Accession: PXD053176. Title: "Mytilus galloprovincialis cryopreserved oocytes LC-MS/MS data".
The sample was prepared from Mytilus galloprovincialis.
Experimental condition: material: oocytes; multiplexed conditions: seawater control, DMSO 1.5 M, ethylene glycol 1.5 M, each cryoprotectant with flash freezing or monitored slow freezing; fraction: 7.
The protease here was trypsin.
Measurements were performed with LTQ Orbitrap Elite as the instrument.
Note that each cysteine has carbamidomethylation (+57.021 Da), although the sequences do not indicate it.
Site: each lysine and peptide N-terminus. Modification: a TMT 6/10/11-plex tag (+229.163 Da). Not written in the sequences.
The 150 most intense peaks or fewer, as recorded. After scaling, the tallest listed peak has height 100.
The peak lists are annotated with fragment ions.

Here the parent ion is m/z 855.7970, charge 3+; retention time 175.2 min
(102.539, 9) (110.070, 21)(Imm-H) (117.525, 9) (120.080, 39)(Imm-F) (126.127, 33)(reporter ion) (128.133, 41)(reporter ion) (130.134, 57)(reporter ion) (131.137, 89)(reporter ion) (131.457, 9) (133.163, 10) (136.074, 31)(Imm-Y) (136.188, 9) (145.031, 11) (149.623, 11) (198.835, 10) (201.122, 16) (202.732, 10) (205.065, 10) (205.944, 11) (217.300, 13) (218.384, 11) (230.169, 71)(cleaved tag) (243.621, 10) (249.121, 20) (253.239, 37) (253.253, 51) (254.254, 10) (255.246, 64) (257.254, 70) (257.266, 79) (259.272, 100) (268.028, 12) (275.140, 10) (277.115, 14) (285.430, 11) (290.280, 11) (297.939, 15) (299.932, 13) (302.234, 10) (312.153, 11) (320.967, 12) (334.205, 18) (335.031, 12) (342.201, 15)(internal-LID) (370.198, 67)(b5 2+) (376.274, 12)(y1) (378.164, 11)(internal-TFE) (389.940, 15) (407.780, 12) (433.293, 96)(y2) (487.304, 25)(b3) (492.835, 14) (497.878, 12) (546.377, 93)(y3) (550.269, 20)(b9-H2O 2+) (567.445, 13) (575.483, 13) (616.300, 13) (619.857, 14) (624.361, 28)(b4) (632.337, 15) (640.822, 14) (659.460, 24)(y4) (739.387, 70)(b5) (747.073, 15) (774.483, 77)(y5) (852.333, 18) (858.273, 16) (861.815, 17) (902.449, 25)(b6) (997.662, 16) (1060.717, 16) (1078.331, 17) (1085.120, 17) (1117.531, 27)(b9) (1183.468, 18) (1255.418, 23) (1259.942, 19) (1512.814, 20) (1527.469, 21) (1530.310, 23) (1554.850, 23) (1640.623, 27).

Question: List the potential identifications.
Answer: SLGHDYAGSATFELIDILGK
Certainty: secure

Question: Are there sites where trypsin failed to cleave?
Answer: Missed cleavages: none.

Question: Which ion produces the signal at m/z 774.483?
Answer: m/z 774.483 is identified as y5, representing the last 5 residues (DILGK), charge 1+.

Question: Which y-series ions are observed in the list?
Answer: y1, y2, y3, y4 and y5.